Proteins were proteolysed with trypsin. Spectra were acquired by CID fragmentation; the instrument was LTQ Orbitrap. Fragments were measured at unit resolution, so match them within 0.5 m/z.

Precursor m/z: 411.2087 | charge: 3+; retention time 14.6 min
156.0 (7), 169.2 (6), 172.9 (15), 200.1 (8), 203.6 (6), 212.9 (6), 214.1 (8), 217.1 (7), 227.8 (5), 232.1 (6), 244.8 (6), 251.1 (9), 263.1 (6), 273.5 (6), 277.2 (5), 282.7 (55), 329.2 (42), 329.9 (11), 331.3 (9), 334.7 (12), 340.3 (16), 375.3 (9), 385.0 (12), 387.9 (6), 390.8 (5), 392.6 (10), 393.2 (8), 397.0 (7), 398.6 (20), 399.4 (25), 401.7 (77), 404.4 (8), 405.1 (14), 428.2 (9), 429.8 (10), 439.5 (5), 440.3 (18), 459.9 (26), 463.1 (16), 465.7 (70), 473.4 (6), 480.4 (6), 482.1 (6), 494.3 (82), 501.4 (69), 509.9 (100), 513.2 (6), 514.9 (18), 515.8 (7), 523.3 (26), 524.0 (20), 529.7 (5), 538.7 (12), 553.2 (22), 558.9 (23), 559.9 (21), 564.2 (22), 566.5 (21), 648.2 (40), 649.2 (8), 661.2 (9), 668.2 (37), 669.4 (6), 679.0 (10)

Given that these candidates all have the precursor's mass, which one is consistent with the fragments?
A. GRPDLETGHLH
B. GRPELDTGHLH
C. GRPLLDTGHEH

B, GRPELDTGHLH. b and y ions with a match: 13 for A, 19 for B and 6 for C.

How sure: strong, 90%
Fragment annotation: y9++ (509.9), y5++ (282.7), b6+ (668.2), y5+ (564.2), b5+ (553.2), b4+ (440.3), y4+ (463.1), y6++ or y9+++ (340.3), b10++ (538.7), b7++ (385.0), b6++ (334.7), b2+ (214.1), y1+ (156.0), b9++ (482.1), b6+ iso1 (669.4), b5++ (277.2)